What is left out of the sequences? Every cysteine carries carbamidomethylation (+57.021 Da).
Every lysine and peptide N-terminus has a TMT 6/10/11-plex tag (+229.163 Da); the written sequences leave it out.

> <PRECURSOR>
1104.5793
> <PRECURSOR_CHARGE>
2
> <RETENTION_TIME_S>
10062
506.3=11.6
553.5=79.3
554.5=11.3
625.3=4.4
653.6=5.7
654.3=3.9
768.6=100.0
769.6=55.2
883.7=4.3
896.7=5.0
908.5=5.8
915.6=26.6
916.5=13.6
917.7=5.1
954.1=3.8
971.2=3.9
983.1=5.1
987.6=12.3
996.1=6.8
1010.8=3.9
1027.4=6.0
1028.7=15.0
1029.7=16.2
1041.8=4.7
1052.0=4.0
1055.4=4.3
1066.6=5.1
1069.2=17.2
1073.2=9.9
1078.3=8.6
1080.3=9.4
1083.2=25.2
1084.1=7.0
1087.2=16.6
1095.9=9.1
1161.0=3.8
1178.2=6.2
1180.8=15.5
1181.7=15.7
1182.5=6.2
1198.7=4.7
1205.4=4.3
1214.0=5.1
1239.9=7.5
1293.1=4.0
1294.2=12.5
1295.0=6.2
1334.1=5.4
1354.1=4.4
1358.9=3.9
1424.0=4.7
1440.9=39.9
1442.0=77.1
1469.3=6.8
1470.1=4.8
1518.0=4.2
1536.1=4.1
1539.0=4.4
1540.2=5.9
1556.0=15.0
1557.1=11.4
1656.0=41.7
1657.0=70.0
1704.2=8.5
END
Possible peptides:
1. EFFN(deam)FLPLSSQDPAPIR (confidence 99%)
Molecular formula: C101[13C]4H155N22[15N]O29 | Mass error: -1.1 ppm | Organism: Mus musculus
What each peak is:
ion	m/z
y_5	553.5
y_8	883.7
y_11	1180.8
y_13	1440.9
y_14	1556.0
b_2	506.3
b_3	653.6
b_4	768.6
b_5	915.6
b_6	1028.7
b_12	1656.0
parent-H2O++	1095.9
y_5 M+1	554.5
b_4 M+1	769.6
b_5 M+1	916.5
y_14 M+1	1557.1

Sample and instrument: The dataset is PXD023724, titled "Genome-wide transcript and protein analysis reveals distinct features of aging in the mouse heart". The material is from Mus musculus. Sample details: strain: Diversity Outbred; material: heart; mixed in run: 10 mice of ages 6, 12 and 18 months, both sexes. Enzyme: trypsin. The spectra come from Orbitrap Fusion, and fragmentation was by CID. Fragment tolerance: 0.5 m/z.